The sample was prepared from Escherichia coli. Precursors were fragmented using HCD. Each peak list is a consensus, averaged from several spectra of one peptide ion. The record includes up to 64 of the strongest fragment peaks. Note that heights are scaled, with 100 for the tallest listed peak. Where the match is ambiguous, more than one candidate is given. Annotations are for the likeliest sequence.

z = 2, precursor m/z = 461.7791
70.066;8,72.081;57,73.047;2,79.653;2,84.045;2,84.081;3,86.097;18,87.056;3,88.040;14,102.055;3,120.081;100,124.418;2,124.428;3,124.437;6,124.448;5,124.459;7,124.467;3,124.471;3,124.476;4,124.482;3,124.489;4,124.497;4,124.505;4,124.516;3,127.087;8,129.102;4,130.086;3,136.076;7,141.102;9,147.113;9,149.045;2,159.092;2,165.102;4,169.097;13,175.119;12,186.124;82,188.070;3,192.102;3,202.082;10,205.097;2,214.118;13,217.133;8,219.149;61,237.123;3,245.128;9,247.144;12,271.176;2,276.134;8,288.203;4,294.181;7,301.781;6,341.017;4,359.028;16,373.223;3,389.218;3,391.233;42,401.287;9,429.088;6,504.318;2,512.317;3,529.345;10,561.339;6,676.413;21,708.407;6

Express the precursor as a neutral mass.
With 1.00728 as the proton mass, (m/z − 1.00728) × 2 = 921.544 Da.

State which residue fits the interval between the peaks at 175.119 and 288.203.
Delta = 113.084; match: leucine or isoleucine (L/I) (residue mass 113.084).

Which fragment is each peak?
y1 +R 175.119
y2 +L 288.203
y3 +I 401.287
y4 +Q 529.345
y5 +F 676.413
b2 +FV 247.144
y2-NH3 271.176
y4-NH3 512.317
a2 219.149
int FQ 276.134
int FQI 389.218
imm(V) 72.081
imm(Q-NH3) 84.045
imm(L/I) 86.097
imm(F) 120.081

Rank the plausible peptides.
FVFQILR
Probability: 0.99

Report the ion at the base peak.
The ion observed at m/z 120.081 is imm(F). It represents the immonium ion of phenylalanine.

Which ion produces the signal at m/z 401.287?
m/z: 401.287 | Ion: y3 | Description: the last 3 residues (ILR), charge 1+

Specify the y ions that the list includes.
y1, y2, y3, y4 and y5.

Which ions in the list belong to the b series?
b2.